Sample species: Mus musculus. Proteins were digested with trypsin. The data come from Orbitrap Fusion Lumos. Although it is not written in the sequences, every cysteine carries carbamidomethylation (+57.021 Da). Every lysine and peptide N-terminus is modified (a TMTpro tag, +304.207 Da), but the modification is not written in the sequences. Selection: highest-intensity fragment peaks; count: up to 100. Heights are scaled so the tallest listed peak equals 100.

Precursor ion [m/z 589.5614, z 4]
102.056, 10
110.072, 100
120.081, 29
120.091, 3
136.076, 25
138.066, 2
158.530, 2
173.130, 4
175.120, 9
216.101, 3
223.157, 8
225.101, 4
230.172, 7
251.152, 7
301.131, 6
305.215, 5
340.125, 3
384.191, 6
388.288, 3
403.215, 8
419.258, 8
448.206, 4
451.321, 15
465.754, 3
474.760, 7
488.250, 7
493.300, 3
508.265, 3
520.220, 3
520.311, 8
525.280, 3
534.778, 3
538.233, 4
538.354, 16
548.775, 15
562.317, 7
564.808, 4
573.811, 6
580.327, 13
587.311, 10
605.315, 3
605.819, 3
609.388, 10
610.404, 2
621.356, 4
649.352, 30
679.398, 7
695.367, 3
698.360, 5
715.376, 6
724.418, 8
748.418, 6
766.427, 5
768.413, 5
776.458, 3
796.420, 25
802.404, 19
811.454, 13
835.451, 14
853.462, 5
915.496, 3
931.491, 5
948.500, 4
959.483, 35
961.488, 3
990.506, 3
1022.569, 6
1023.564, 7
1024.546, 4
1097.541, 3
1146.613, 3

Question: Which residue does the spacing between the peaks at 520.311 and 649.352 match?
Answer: The gap is 129.041, which matches glutamate (E), residue mass 129.043.

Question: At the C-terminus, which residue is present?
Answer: Lysine (K).

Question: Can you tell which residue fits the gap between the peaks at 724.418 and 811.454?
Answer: For a gap of 87.036, the match is serine (S), with residue mass 87.032.

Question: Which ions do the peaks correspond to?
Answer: 102.056: imm E; 110.072: imm H; 120.081: imm F; 136.076: imm Y; 223.157: int HI-CO; 225.101: int HS; 251.152: int HI; 301.131: int YH; 305.215: tag ion; 340.125: int HSD; 419.258: b1; 451.321: y1; 465.754: y6-H2O^2; 474.760: y6^2; 520.311: b2; 525.280: y7^2; 538.354: y2; 548.775: b6^2; 564.808: y8-H2O^2; 573.811: y8^2; 605.315: b7^2; 605.819: b7^2 13C; 609.388: y3; 621.356: a3; 649.352: b3; 695.367: b9-H2O^2; 724.418: y4; 796.420: b4; 811.454: y5; 931.491: y6-NH3; 948.500: y6; 959.483: b5; 1146.613: y8

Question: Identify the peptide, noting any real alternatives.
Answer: NTEFYHIPTHSDASK, probability 0.99